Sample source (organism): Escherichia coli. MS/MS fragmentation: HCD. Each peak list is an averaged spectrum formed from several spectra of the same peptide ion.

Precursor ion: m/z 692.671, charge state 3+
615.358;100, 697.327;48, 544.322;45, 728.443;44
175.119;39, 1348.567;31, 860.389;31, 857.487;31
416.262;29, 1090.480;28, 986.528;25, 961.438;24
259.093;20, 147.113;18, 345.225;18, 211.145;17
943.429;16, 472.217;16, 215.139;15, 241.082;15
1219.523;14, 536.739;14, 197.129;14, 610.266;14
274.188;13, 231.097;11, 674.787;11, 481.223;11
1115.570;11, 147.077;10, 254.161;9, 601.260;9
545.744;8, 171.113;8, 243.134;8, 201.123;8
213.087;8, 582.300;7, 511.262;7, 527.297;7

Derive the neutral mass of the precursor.
The neutral mass is 2074.991 Da, from (m/z − 1.00728) × 3.

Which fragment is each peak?
171.113 is internal AV | 175.119 is y1+ | 213.087 is internal TE-H2O | 215.139 is internal EI-CO | 231.097 is internal TE | 241.082 is internal EE-H2O | 243.134 is internal EI | 254.161 is b2+ | 259.093 is internal EE | 274.188 is y2+ | 345.225 is y3+ | 416.262 is y4+ | 472.217 is b9-H2O++ | 481.223 is b9++ | 511.262 is b5+ | 527.297 is y5-NH3+ | 536.739 is b10-H2O++ | 544.322 is y5+ | 545.744 is b10++ | 582.300 is b6+ | 601.260 is b11-H2O++ | 610.266 is b11++ | 615.358 is y6+ | 674.787 is b12++ | 697.327 is b7+ | 728.443 is y7+ | 857.487 is y8+ | 860.389 is b8+ | 943.429 is b9-H2O+ | 961.438 is b9+ | 986.528 is y9+ | 1090.480 is b10+ | 1115.570 is y10+ | 1219.523 is b11+ | 1348.567 is b12+

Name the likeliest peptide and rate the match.
  RPGAEADYTEEEIAQAAVR, 0.99

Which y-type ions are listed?
y1, y2, y3, y4, y5, y6, y7, y8, y9 and y10.

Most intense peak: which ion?
The peak at m/z 615.358 comes from y6+, that is, the last 6 residues (AQAAVR), charge 1+.

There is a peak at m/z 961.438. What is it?
The ion observed at m/z 961.438 is b9+. It represents the first 9 residues (RPGAEADYT), charge 1+.

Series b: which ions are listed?
b2, b5, b6, b7, b8, b9, b10, b11 and b12.